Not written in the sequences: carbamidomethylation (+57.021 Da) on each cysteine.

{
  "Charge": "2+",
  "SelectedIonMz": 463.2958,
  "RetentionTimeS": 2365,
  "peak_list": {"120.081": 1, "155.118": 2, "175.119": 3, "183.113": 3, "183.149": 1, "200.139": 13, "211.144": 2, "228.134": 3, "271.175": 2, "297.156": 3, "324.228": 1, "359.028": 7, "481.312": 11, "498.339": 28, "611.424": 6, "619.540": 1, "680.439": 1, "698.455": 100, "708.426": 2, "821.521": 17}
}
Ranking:
1) NISIPLLR: 0.99
Mods: none | Precursor mass error: +1.5 ppm | Matched intensity: 84% | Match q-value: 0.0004 | Neutral mass: 924.577 Da | Residues the ladder does not order: N1-I2, P5-L7
Peaks accounted for: 175.12 (y1 +R); 498.34 (y4 +PLL); 611.42 (y5 +I); 698.46 (y6 +S); 228.13 (b2 +NI); 271.18 (y2-NH3); 481.31 (y4-NH3); 680.44 (y6-H2O); 297.16 (b3-H2O); 200.14 (a2); 183.15 (int(IP-CO)); 211.14 (int(IP)); 324.23 (int(IPL))

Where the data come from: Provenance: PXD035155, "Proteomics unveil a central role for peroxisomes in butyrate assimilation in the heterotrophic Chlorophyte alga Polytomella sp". The origin of the sample is Polytomella sp. SAG 198.80. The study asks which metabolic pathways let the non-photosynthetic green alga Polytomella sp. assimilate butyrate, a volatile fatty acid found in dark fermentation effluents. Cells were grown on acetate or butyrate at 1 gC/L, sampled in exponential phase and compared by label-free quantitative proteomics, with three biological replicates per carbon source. Sample details: strain: SAG 198.80; material: cells; medium: HBP medium with butyrate (1 gC/L); time: exponential growth phase. The digest was prepared with trypsin. Data acquired on Q Exactive HF.